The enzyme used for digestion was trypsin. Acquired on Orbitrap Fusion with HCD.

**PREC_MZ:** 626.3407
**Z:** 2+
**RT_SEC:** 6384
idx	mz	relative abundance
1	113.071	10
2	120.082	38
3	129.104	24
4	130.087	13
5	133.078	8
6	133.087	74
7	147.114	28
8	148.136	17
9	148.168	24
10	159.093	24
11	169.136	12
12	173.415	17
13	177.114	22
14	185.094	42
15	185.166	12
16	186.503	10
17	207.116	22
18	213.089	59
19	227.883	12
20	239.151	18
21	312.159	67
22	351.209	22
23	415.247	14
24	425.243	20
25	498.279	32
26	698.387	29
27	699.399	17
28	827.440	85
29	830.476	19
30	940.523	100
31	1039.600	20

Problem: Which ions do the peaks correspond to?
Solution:
mz,ion
147.114,y1 +K
351.209,y3 +GF
498.279,y4 +F
698.387,y6 +SI
827.440,y7 +E
940.523,y8 +L
1039.600,y9 +V
213.089,b2 +DP
312.159,b3 +V
425.243,b4 +L
129.104,y1-18
130.087,y1-17
185.094,a2
120.082,imm F

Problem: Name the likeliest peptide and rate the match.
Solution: DPVLESIFGFK - 99%

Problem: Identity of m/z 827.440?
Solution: m/z 827.440 represents y7, namely the last 7 residues (ESIFGFK), charge 1+.

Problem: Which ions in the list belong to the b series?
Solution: b2, b3 and b4.

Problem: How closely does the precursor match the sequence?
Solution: Compared with the calculated m/z (626.3346), the error amounts to +9.7 ppm.